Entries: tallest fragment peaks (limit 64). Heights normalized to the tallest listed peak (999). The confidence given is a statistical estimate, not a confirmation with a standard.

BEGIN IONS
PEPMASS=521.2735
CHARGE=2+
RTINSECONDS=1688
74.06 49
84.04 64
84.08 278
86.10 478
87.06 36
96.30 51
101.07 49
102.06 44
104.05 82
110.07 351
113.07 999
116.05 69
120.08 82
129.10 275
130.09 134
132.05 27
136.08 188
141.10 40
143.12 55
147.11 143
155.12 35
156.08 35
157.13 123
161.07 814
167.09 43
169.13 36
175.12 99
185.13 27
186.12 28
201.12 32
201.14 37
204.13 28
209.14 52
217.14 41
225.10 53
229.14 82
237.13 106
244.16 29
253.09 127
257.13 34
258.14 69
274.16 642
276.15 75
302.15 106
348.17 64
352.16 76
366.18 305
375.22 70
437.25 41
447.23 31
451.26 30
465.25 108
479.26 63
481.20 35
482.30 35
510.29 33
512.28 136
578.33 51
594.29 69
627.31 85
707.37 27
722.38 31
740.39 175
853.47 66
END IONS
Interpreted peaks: {"y1": 147.11, "y2": 276.15, "y3": 375.22, "y4": 512.28, "y5": 627.31, "y6": 740.39, "y7": 853.47, "b2": 302.15, "y1-18": 129.10, "y1-17": 130.09, "y2-18": 258.14, "y6-18": 722.38, "a1": 161.07, "a2": 274.16, "int(HV-28)": 209.14, "int(DH-28)": 225.10, "int(HV)": 237.13, "int(DH)": 253.09, "int(DHV)": 352.16, "int(IDH)": 366.18, "int(IDHV)": 465.25, "int(LIDH)": 479.26, "int(DHVE)": 481.20, "E-18 immonium": 84.04, "K-17 immonium": 84.08, "L/I immonium": 86.10, "E immonium": 102.06, "M immonium": 104.05, "H immonium": 110.07}
Interpretation: [Carbamidomethyl]-MLIDHVEK
Estimated confidence: highly likely, 85%
Lower-ranked matches: M[Carbamidomethyl]LIDHVEK (less likely, 5%)
Theoretical neutral mass: 1040.5325 Da
Error: -0.0 ppm
Share of listed intensity explained: 65%
Observed mass: 1040.532 Da
Order not fixed by the main ion series: none

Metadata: In terms of species, the sample is from Escherichia coli. The digesting enzyme was trypsin. Acquisition: HCD on Q Exactive.